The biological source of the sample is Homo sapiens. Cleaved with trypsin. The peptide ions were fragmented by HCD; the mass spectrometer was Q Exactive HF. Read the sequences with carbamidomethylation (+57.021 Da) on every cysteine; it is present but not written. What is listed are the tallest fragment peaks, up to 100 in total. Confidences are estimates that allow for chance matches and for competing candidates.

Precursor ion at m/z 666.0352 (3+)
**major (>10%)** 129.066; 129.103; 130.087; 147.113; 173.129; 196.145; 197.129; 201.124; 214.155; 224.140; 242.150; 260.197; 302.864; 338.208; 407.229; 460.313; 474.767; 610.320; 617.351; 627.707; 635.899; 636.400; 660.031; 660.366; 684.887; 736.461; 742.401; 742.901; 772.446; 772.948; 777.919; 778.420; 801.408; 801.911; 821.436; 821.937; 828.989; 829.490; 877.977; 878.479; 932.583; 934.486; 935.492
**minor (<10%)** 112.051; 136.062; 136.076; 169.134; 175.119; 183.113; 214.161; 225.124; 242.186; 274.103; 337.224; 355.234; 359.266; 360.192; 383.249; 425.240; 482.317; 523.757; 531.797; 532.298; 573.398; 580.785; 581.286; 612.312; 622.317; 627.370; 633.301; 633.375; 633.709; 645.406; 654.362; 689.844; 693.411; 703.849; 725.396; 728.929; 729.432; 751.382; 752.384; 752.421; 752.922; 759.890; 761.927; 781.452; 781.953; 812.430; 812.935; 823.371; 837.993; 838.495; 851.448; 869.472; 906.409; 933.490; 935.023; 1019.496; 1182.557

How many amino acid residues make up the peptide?
17 residues in total.

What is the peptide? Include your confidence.
QILSADLRS(ph)PVYLTVLK
Reliability: 99%

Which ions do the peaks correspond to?
ion	m/z
y1	147.113
y2	260.197
y3	359.266
y4	460.313
y5	573.398
y6	736.461
y8	932.583
y11^2	684.887
y12^2	742.401
y13^2	777.919
y14^2	821.436
y15^2	877.977
b2	242.150
b3	355.234
b10^2	581.286
y1-H2O	129.103
y1-NH3	130.087
y2-H2O	242.186
y11-H3PO4^2	635.899
y12-H3PO4^2	693.411
y13-H3PO4^2	728.929
y14-H3PO4^2	772.446
y14-H2O^2	812.430
y15-H3PO4^2	828.989
y15-NH3^2	869.472
b2-H2O	224.140
b2-NH3	225.124
b3-H2O	337.224
b3-NH3	338.208
b4-NH3	425.240
b6-H2O	610.320
b9-H2O^2	523.757
b10-H3PO4^2	532.298
b13-H2O^2	759.890
a2	214.155
precursor-H3PO4^3	633.375
precursor-H2O^3	660.031
precursor-NH3^3	660.366
int(PV-CO)	169.134
int(LS-CO)	173.129
int(LS-H2O)	183.113
int(PV)	197.129
int(LS)	201.124
int(SAD)	274.103
int(PVY)	360.192
Imm-Y	136.076
precursor-H3PO4^3+i	633.709
y11-H3PO4^2+i	636.400
y13-H3PO4^2+i	729.432
y12^2+i	742.901
y14-H3PO4^2+i	772.948
y13^2+i	778.420
y14-H2O^2+i	812.935
y14^2+i	821.937
y15-H3PO4^2+i	829.490
y15^2+i	878.479

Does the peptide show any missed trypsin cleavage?
It contains 1, located after R8.